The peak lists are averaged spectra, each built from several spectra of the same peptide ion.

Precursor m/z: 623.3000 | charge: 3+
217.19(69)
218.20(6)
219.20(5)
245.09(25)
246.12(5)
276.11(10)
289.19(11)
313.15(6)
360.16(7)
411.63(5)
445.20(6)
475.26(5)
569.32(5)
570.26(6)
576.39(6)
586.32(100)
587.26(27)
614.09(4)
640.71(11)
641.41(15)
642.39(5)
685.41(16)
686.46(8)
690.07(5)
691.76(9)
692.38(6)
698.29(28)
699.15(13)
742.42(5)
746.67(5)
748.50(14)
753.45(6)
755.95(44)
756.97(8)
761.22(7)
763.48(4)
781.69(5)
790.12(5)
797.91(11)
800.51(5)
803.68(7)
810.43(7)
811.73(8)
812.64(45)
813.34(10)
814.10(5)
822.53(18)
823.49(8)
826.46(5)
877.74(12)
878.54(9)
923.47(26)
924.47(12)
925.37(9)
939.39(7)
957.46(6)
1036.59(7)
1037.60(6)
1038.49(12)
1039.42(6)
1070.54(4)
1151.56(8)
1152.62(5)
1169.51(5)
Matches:
* IMLDN(deam)EDITHVPAENR	0.99
Modifications: deamidation on N5
Backbone bonds with an ion: 12 of 15
From protein: Spermidine/putrescine import ATP-binding protein PotA (potA, P69874)
Position in protein: 74-89
Species: Escherichia coli
Assignments: a2 at 217.19; b2 at 245.09; y2 at 289.19; y5-NH3 at 569.32; b5-H2O at 570.26; y10++ at 576.39; y5 at 586.32; y5 iso1 at 587.26; y11++ at 640.71; y6 at 685.41; y6 iso1 at 686.46; y12++ at 698.29; y13++ at 755.95; y14++ at 812.64; y7 at 822.53; y7 iso1 at 823.49; y15++ at 877.74; y8 at 923.47; y8 iso1 at 924.47; y9 at 1036.59; y10 at 1151.56; y10 iso1 at 1152.62

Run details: The sample analysed here came from Escherichia coli. Ion dissociation was performed by HCD. The fragment scans are low resolution (about ±0.5 m/z).